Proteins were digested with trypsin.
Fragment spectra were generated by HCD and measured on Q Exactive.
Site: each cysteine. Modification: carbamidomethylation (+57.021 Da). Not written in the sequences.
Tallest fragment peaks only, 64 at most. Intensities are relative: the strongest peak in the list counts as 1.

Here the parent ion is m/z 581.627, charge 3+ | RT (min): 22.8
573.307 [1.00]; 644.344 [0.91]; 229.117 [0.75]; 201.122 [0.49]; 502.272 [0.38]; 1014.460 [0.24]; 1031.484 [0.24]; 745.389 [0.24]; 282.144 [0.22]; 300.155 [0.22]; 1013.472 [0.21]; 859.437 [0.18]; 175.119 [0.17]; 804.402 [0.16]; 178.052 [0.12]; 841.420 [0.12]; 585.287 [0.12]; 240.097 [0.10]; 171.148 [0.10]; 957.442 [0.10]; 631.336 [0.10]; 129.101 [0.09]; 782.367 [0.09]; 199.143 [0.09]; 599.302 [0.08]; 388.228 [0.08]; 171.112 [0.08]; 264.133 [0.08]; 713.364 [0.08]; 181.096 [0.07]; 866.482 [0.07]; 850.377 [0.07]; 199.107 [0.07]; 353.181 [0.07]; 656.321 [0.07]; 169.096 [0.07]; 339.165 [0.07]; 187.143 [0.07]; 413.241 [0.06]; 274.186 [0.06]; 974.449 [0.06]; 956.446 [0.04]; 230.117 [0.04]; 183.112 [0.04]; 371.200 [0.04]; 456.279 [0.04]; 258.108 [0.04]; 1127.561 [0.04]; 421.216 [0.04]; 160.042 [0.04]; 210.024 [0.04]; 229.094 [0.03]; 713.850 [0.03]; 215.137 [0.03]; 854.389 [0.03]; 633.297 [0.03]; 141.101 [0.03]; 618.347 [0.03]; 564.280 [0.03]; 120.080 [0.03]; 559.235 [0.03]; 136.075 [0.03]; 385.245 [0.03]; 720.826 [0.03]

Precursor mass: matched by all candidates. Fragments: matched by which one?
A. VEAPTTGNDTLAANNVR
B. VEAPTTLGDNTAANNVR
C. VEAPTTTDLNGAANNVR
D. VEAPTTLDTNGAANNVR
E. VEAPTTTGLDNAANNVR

Option: B; peptide: VEAPTTLGDNTAANNVR. b and y ions matched to peaks: 10 for A, 13 for B, 9 for C, 10 for D and 9 for E.

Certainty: near certain
Labelled peaks: internal AP-CO (141.101), internal AP (169.096), internal LG (171.112), y1+ (175.119), internal PT-H2O (181.096), internal TL-CO (187.143), internal PT (199.107), a2+ (201.122), internal TL (215.137), internal NN (229.094), b2+ (229.117), y2+ (274.186), b3-H2O+ (282.144), b3+ (300.155), y3-NH3+ (371.200), y3+ (388.228), y8-H2O++ (421.216), y4+ (502.272), y11-NH3++ (564.280), y5+ (573.307), internal PTTLGD (585.287), b6+ (599.302), y6+ (644.344), y14-H2O++ (713.364), y14-NH3++ (713.850), y7+ (745.389), y8-H2O+ (841.420), y8+ (859.437), y9-H2O+ (956.446), y9-NH3+ (957.442), y9+ (974.449), y10-H2O+ (1013.472), y10-NH3+ (1014.460), y10+ (1031.484)